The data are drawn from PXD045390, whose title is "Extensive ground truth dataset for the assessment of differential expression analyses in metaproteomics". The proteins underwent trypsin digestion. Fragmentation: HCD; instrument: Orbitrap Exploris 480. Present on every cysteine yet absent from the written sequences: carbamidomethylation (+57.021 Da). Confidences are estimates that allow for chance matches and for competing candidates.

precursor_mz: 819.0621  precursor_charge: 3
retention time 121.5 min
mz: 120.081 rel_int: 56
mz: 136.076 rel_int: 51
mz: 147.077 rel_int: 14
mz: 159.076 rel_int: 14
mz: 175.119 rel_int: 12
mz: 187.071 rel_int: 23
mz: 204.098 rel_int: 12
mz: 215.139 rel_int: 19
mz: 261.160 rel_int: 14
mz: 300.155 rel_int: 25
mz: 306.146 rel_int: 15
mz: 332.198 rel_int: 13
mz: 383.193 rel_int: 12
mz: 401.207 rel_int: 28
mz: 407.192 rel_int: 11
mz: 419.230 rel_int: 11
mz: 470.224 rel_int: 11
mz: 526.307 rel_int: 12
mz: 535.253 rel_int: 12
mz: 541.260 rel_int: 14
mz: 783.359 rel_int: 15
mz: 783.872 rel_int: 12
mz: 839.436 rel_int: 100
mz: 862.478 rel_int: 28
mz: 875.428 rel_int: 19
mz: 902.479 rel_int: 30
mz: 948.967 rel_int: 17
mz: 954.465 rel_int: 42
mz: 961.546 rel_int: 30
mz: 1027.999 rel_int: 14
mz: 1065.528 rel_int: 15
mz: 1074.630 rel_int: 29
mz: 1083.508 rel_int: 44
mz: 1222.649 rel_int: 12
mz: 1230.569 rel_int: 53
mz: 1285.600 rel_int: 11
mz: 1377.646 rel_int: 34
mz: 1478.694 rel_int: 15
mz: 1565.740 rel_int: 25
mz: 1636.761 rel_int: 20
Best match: ADLTSAFLASTFFEDPSEHLTR
Estimated confidence: firm, 99%
Mods: none | Formula: C110H163N27O37 | Share of listed intensity explained: 73% | Observed mass: 2454.164 Da
What each peak is:
* 120.08 = imm. F
* 159.08 = a2
* 175.12 = y1
* 187.07 = b2
* 215.14 = internal LT
* 261.16 = internal FL
* 300.16 = b3
* 306.15 = internal SAF
* 332.20 = internal AFL
* 383.19 = b4-H2O
* 401.21 = b4
* 407.19 = internal TSAF
* 419.23 = internal SAFL
* 470.22 = b5-H2O
* 526.31 = y4
* 541.26 = b6-H2O
* 783.36 = y13++
* 839.44 = y7
* 875.43 = y15++
* 948.97 = y16++
* 954.47 = y8
* 1028.00 = y18++
* 1083.51 = y9
* 1230.57 = y10
* 1377.65 = y11
* 1478.69 = y12
* 1565.74 = y13
* 1636.76 = y14